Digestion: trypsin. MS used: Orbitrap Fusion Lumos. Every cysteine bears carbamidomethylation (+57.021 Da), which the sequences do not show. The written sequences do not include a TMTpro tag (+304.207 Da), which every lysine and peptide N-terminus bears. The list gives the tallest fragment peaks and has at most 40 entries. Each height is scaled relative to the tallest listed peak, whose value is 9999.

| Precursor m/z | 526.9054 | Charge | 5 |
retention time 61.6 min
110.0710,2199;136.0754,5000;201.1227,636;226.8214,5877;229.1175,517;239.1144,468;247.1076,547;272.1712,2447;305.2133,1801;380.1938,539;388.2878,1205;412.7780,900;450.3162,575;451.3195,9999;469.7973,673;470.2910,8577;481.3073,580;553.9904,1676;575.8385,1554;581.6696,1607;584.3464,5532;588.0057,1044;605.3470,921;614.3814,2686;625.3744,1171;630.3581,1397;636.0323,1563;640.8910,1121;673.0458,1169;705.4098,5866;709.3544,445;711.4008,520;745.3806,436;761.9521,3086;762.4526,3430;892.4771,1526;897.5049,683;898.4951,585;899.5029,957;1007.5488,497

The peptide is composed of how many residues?
A total of 15 residues.

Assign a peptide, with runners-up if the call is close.
SKDIDIELHTAGQYK
Certainty: 0.99

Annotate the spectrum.
110.0710 imm(H) | 136.0754 imm(Y) | 201.1227 internal-DI-CO | 229.1175 internal-DI | 239.1144 internal-HT | 305.2133 whole tag | 380.1938 internal-ELH | 412.7780 b2^2+ | 451.3195 y1 | 470.2910 b3^2+ | 553.9904 b9^3+ | 575.8385 b5-NH3^2+ | 584.3464 b5^2+ | 614.3814 y2 | 630.3581 b12^3+ | 640.8910 b6^2+ | 673.0458 b13^3+ | 705.4098 b7^2+ | 761.9521 b8^2+ | 762.4526 b8^2+ 13C

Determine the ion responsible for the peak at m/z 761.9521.
That's b8^2+ at m/z 761.9521, in other words the first 8 residues (SKDIDIEL), charge 2+.

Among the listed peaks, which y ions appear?
y1 and y2.